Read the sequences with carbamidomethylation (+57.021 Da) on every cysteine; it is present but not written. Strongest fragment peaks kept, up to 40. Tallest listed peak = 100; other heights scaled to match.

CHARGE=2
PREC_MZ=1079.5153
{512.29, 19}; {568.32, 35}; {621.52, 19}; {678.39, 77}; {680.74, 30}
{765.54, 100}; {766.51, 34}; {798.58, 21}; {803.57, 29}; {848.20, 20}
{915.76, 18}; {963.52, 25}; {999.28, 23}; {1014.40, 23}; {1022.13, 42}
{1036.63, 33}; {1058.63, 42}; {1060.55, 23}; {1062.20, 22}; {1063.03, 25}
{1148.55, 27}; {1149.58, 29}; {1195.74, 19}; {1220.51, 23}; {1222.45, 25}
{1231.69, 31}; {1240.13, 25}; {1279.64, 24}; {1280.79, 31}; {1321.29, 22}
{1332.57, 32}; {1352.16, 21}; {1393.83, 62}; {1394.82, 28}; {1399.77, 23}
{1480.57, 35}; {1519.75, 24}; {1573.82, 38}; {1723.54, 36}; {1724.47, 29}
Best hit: [+43.0058]-AGTLSITEFADMLSGNAGGFR, 40%; or something unlisted, 60%
Measured neutral mass: 2157.016 Da
Peak annotations:
568.32 → b6-H2O
621.52 → y6
678.39 → y7
765.54 → y8
766.51 → y8 isotope
798.58 → b8-H2O
963.52 → b9
1149.58 → b11
1195.74 → y12
1280.79 → b12
1393.83 → b13
1394.82 → b13 isotope
1480.57 → b14
1519.75 → b15-H2O

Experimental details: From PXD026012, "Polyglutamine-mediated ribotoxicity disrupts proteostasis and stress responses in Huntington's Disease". Species listed for the study: Homo sapiens and Mus musculus. Sample details: method: CID, ion trap MS/MS peak list (MaxQuant). The digesting enzyme was trypsin. Fragment masses are of low resolution, good to about 0.5 m/z.